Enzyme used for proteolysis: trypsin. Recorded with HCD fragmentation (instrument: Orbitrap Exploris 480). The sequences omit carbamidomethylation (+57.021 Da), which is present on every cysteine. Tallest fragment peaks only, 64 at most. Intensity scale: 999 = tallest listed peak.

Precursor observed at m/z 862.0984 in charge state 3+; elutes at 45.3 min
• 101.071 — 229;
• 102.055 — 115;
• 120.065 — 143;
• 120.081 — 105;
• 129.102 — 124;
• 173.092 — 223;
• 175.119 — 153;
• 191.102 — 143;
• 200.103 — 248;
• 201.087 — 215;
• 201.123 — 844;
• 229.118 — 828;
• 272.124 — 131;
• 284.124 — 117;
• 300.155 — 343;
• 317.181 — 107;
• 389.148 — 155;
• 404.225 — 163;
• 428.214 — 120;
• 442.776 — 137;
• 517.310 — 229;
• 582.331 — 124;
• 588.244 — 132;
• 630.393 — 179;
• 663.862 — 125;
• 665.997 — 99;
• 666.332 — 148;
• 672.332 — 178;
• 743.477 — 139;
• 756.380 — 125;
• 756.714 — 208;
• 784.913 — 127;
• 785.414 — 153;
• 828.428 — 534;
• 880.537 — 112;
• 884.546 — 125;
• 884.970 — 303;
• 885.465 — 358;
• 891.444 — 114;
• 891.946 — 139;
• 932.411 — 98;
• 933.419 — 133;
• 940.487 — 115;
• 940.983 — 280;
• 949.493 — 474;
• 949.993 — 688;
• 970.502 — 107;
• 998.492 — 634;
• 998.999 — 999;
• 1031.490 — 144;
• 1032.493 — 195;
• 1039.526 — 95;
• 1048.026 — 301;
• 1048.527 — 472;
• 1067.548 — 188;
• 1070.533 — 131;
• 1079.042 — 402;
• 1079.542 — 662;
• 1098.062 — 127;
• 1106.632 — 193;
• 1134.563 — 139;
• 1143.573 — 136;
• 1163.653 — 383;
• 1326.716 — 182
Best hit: DLAQCVEISNQYGPEHLIIQTR (0.99)
Theoretical neutral mass: 2583.2751 Da
Bonds covered: 17 of 21
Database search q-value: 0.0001
Neutral mass: 2583.273 Da
Stretches of unproven order: D1-L2, N10-Q11, P14-E15, Q20-T21
Annotated peaks:
m/z 175.119: y1
m/z 404.225: y3
m/z 517.310: y4
m/z 630.393: y5
m/z 743.477: y6
m/z 880.537: y7
m/z 1106.632: y9
m/z 1163.653: y10
m/z 582.331: y10 2+
m/z 1326.716: y11
m/z 663.862: y11 2+
m/z 784.913: y13 2+
m/z 828.428: y14 2+
m/z 884.970: y15 2+
m/z 949.493: y16 2+
m/z 1079.042: y18 2+
m/z 229.118: b2
m/z 300.155: b3
m/z 428.214: b4
m/z 588.244: b5
m/z 940.487: y16-H2O 2+
m/z 940.983: y16-NH3 2+
m/z 1070.533: y18-NH3 2+
m/z 1134.563: y19-NH3 2+
m/z 201.123: a2
m/z 200.103: int AQ
m/z 284.124: int GPE
m/z 389.148: int CVE
m/z 101.071: imm(Q)
m/z 102.055: imm(E)
m/z 785.414: y13 2+ isotope
m/z 885.465: y15 2+ isotope
m/z 949.993: y16 2+ isotope
m/z 1079.542: y18 2+ isotope